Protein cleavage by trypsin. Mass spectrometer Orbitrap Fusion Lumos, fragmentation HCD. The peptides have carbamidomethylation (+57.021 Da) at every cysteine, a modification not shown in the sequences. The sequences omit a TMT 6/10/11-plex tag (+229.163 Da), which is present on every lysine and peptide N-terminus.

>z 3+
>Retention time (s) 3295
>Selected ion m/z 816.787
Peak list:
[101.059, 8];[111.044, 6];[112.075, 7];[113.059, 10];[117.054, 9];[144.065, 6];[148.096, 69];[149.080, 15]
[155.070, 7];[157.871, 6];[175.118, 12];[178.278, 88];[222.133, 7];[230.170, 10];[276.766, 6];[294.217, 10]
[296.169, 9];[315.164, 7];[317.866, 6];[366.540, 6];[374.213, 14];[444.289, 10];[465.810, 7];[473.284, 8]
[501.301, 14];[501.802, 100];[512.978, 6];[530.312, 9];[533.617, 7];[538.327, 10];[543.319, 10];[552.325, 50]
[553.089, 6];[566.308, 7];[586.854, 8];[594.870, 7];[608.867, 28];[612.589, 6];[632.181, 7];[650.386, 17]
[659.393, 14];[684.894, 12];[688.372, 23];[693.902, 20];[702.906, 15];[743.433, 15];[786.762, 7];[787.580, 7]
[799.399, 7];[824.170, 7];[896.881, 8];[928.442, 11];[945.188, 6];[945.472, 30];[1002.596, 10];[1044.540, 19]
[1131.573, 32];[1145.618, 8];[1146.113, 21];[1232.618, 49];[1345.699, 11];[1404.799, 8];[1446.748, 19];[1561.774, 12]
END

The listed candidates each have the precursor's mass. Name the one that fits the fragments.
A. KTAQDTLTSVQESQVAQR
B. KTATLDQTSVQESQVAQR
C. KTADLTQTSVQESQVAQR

A: KTAQDTLTSVQESQVAQR.

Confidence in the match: very strong, 99%
Labelled peaks:
- 175.118: y1
- 230.170: whole tag
- 294.217: b1++
- 315.164: int(SVQ)
- 374.213: y3
- 444.289: b4++
- 473.284: y4
- 501.802: b5++
- 543.319: b6-H2O++
- 552.325: b6++
- 608.867: b7++
- 650.386: b8-H2O++
- 659.393: b8++
- 688.372: y6
- 693.902: b9-H2O++
- 702.906: b9++
- 743.433: b10-H2O++
- 799.399: y7-H2O
- 928.442: y8-NH3
- 945.472: y8
- 1002.596: b5
- 1044.540: y9
- 1131.573: y10
- 1232.618: y11
- 1345.699: y12
- 1404.799: b9
- 1446.748: y13
- 1561.774: y14